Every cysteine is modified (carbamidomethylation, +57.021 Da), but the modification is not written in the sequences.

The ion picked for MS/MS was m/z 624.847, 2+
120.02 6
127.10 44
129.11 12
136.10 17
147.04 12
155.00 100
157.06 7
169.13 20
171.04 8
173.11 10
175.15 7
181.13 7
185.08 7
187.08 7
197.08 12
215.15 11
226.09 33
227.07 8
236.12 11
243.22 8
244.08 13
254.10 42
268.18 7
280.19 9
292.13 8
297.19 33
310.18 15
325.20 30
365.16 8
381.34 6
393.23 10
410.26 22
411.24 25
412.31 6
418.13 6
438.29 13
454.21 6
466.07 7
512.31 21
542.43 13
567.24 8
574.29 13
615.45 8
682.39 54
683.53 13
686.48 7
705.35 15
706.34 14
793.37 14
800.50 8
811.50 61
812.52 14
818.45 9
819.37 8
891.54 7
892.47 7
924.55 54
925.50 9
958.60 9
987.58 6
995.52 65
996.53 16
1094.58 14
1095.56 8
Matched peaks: y1 +K = 147.04; y2 +Y = 310.18; y3 +T = 411.24; y4 +T = 512.31; y6 +GL = 682.39; y7 +E = 811.50; y8 +L = 924.55; y9 +A = 995.52; y10 +V = 1094.58; b2 +GP = 155.00; b3 +V = 254.10; b4 +A = 325.20; b5 +L = 438.29; b6 +E = 567.24; y1-H2O = 129.11; y2-H2O = 292.13; y3-H2O = 393.23; b3-H2O = 236.12; a2 = 127.10; a3 = 226.09; a4 = 297.19; a5 = 410.26; imm(Y) = 136.10; y3 13C = 412.31; y6 13C = 683.53; y7 13C = 812.52; y8 13C = 925.50; y9 13C = 996.53; y10 13C = 1095.56
Interpretation: GPVALEGLTTYK
Conf.: 99%
Close rivals: none
Molecular formula: C57H93N13O18; Bond coverage: 9 of 11; Measured neutral mass: 1247.679 Da

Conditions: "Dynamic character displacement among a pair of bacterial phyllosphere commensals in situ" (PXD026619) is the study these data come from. Species listed for the study: Rhizobium sp. Leaf68 and Sphingomonas sp. Leaf257. Protease: trypsin. Run on Orbitrap Fusion, fragmented with HCD. The fragment scans are low resolution (about ±0.5 m/z).